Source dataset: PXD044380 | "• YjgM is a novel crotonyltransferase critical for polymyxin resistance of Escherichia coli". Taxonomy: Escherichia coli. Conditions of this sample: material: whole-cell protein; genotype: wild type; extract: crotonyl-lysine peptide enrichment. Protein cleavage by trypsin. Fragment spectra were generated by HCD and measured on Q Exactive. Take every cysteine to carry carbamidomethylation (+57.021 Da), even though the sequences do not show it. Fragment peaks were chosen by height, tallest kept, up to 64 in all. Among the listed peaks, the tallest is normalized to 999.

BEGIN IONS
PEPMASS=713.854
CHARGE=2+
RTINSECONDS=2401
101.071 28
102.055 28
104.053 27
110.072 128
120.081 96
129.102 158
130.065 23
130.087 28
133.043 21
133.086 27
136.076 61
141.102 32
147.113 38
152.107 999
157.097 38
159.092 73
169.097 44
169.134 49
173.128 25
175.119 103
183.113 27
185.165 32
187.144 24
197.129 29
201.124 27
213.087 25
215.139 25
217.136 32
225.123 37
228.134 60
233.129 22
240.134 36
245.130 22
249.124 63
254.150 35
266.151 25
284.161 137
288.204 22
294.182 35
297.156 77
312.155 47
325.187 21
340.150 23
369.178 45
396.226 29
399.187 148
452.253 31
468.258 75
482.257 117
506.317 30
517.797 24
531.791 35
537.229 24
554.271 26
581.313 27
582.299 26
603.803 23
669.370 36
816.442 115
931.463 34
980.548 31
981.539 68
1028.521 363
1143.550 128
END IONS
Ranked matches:
1) SK(+68.03)DPDFYAFIR | 0.90
Share of listed intensity explained: 29%
Protein: Modulator of FtsH protease HflC (hflC, P0ABC5)
Position in protein: 288-298
Protein's organism: Escherichia coli
Neutral mass: 1425.693 Da
Peptide ends: one end was not made by the enzyme
Order taken from the database: S1-K2, Y7-F9
Peak assignments: y1 = 175.119; y2 = 288.204; y5 = 669.370; y6 = 816.442; y7 = 931.463; y8 = 1028.521; y9 = 1143.550; b2 = 284.161; b3 = 399.187; b2-H2O = 266.151; F immonium = 120.081; Y immonium = 136.076